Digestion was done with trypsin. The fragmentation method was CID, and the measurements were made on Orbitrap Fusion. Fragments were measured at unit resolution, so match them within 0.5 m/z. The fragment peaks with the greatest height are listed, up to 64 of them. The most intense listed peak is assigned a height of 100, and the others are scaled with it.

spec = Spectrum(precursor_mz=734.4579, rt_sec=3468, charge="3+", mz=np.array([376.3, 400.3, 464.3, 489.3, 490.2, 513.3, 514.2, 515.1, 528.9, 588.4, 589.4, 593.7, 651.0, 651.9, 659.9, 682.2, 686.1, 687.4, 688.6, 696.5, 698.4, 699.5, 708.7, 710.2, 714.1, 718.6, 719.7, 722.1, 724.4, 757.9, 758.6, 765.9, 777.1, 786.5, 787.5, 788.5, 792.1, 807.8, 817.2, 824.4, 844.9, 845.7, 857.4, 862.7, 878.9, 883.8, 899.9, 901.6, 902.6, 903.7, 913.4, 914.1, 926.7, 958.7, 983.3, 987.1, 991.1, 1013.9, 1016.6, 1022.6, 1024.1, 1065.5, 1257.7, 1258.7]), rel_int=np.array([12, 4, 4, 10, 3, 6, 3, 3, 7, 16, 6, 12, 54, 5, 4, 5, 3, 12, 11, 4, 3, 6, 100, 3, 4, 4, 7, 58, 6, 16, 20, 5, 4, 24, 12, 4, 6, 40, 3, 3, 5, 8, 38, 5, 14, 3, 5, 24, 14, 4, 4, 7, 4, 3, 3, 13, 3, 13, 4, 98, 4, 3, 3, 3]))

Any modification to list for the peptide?
Yes, namely a TMT 6/10/11-plex tag on the N-terminus, a TMT 6/10/11-plex tag on K5 and a TMT 6/10/11-plex tag on K14.

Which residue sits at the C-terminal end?
Lysine, i.e. K.

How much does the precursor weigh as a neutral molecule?
Neutral mass = 3 × (m/z − 1.00728) = 2200.352 Da.

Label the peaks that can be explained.
  376.3 y1 +K(+229.16)
  489.3 y2 +I
  588.4 y3 +V
  687.4 y4 +V
  786.5 y5 +V
  901.6 y6 +D
  1016.6 y7 +D
  844.9 y11^2+
  400.3 b2 +(+229.16)-GL
  513.3 b3 +I
  464.3 b5^2+ +GK(+229.16)
  528.9 b6^2+ +E
  593.7 b7^2+ +E
  651.0 b8^2+ +D
  708.7 b9^2+ +D
  757.9 b10^2+ +V
  807.8 b11^2+ +V
  857.4 b12^2+ +V
  1257.7 y9-NH3
  490.2 y2 M+1
  589.4 y3 M+1
  787.5 y5 M+1
  902.6 y6 M+1
  1258.7 y9-NH3 M+1

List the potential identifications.
(+229.16)-GLIGK(+229.16)EEDDVVVIK(+229.16) [almost certain, 99%]

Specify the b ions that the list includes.
b2, b3, b5, b6, b7, b8, b9, b10, b11 and b12.

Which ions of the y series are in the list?
y1, y2, y3, y4, y5, y6, y7 and y11.

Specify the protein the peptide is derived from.
Transcription elongation factor GreA (greA, P0A6W7), residues 129 to 142.